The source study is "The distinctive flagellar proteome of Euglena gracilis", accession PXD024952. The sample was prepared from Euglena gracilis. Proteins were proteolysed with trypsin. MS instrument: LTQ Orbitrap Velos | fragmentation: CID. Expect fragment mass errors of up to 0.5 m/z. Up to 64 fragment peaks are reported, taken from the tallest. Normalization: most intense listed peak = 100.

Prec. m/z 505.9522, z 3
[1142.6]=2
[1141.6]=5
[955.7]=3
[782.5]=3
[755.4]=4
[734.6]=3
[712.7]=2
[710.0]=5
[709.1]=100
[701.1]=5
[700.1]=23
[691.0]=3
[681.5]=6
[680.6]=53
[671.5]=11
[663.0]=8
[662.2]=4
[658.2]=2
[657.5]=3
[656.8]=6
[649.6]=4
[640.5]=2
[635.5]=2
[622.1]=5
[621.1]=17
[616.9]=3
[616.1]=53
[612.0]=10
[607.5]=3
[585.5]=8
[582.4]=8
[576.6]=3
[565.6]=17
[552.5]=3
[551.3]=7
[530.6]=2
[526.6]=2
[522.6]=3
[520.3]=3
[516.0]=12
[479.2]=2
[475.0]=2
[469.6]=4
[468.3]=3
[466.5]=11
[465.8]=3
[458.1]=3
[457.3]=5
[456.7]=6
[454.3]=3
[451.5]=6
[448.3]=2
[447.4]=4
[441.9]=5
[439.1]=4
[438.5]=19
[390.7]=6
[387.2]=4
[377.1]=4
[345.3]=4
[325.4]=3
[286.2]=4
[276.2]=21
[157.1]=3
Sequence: VGETVELVGLKDTR (99%)
Mods: none
Precursor mass error: +2.9 ppm
Bonds covered: 7 of 13
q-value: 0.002
Precursor neutral mass: 1514.835 Da
Fragment matches:
  276.2 y2
  451.5 y8^2+
  516.0 y9^2+
  565.6 y10^2+
  616.1 y11^2+
  680.6 y12^2+
  709.1 y13^2+
  286.2 b3
  387.2 b4
  621.1 b12^2+
  700.1 y13-H2O^2+
  468.3 b5-H2O
  612.0 b12-H2O^2+
  671.5 b13^2+ or y12-H2O^2+